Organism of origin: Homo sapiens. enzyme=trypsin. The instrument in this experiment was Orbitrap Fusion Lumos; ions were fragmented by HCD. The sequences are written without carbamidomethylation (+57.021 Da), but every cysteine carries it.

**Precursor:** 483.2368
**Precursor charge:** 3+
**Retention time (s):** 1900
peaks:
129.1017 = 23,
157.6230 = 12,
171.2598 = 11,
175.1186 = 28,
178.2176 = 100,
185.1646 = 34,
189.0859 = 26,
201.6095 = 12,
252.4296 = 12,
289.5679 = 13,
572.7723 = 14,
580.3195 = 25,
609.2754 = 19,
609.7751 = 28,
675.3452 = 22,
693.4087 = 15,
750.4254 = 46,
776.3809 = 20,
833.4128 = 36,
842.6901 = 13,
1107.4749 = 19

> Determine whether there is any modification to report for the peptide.
Yes. Modification list: a diglycine remnant of ubiquitin on K9.

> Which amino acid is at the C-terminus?
Residue: arginine (R).

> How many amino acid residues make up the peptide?
Residues: 11.

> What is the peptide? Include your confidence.
IVQNCGTEK(gg)ER
Est. probability: 99%
Next best: n/a

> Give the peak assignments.
y1 (175.1186), a2 (185.1646), b9^2 (572.7723), y9-18^2 (609.2754), y9-18^2 iso1 (609.7751), y4 (675.3452), y5 (776.3809), y6 (833.4128), y8 (1107.4749)

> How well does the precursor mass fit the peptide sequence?
Expected m/z 483.2368; deviation 0.0 ppm.

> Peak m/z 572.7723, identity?
The ion observed at m/z 572.7723 is b9^2. It represents the first 9 residues (IVQNCGTEK), charge 2+.